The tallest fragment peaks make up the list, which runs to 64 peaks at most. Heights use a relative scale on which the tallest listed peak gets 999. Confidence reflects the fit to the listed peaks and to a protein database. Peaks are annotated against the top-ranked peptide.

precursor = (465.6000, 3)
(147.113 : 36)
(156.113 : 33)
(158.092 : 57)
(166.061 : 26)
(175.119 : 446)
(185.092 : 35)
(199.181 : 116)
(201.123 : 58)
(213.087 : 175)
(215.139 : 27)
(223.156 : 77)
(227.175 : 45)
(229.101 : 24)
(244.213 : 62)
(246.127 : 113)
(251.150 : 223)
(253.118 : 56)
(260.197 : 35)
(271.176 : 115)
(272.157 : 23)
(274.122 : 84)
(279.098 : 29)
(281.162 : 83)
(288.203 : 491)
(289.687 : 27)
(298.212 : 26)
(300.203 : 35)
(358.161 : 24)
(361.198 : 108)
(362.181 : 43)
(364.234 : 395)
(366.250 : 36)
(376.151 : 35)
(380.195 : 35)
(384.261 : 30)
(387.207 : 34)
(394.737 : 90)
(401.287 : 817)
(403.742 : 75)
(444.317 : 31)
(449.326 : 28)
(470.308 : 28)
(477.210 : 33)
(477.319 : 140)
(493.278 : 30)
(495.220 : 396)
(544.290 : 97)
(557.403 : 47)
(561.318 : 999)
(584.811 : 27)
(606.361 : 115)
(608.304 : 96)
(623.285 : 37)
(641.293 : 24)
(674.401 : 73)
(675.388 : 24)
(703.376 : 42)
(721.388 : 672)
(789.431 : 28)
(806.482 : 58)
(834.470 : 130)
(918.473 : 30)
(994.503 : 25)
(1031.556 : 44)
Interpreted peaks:
- 175.119: y1 +R
- 288.203: y2 +L
- 401.287: y3 +L
- 561.318: y4 +C(cam)
- 281.162: y4(2+)
- 674.401: y5 +L
- 789.431: y6 +D
- 918.473: y7 +E
- 1031.556: y8 +L
- 584.811: y9(2+) +H
- 227.175: b2 +LI
- 364.234: b3 +H
- 477.319: b4 +L
- 606.361: b5 +E
- 721.388: b6 +D
- 361.198: b6(2+)
- 834.470: b7 +L
- 994.503: b8 +C(cam)
- 158.092: y1-NH3
- 271.176: y2-NH3
- 384.261: y3-NH3
- 544.290: y4-NH3
- 703.376: b6-H2O
- 199.181: a2
- 449.326: a4
- 806.482: a7
- 223.156: internal-IH-CO
- 246.127: internal-LC(cam)-CO
- 251.150: internal-IH
- 274.122: internal-LC(cam)
- 358.161: internal-LED
- 362.181: internal-HLE-H2O
- 380.195: internal-HLE
- 387.207: internal-LC(cam)L
- 493.278: internal-IHLE
- 495.220: internal-HLED
Peptide: LIHLEDLC(cam)LLR, probability 0.99
Modifications: carbamidomethylation on C8
Explained intensity: 83%
Bond coverage: 9 of 10
Precursor neutral mass: 1393.778 Da
Residues whose order the peaks leave open: none

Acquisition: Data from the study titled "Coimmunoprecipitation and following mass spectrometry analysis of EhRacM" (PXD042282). Sample: Entamoeba histolytica HM-1:IMSS. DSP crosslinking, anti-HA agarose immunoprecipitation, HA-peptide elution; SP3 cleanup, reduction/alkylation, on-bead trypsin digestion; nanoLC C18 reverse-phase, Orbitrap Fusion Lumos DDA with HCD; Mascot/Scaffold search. Recorded for this sample: strain: HM-1:IMSS; material: trophozoites; genotype: empty vector (pEhEx-HA mock); treatment: DSP crosslinking; medium: BIS medium; extract: anti-HA co-immunoprecipitation eluate. Protease used: trypsin. Instrument | Orbitrap Fusion Lumos.